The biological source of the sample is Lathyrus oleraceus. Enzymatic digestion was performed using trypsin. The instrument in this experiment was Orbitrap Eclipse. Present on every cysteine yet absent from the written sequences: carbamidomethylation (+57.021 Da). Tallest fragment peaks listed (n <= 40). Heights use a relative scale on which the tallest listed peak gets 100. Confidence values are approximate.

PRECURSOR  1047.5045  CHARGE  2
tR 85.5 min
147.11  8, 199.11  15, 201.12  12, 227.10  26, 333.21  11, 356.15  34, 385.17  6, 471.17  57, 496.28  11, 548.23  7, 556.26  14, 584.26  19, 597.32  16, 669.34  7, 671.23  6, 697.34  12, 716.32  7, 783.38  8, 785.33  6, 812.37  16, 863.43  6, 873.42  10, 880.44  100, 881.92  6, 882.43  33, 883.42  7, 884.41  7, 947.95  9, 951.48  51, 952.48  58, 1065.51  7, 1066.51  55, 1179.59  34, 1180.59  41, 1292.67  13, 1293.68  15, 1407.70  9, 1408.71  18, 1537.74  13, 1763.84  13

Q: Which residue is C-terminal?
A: Lysine (K).

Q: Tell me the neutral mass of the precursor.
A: 2092.994 Da, where the mass equals 2 times (m/z − 1.00728).

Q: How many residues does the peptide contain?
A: Number of residues: 19.

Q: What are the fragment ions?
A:
147.11: y1
333.21: y3
496.28: y4
597.32: y5
783.38: y7
880.44: y8
951.48: y9
1066.51: y10
1179.59: y11
1292.67: y12
1407.70: y13
881.92: y16(2+)
201.12: b2
873.42: y16-17(2+)
199.11: int PE-28
227.10: int PE
356.15: int PEE
385.17: int PGET
471.17: int PEED
548.23: int PGETY
584.26: int PEEDL
697.34: int PEEDLL
952.48: y9 M+1
1180.59: y11 M+1
1293.68: y12 M+1

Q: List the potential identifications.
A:
1. ISMPEEDLLN[Deamidated]APGETYSVK, 99%

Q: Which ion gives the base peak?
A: The peak at m/z 880.44 is y8: the last 8 residues (PGETYSVK), charge 1+.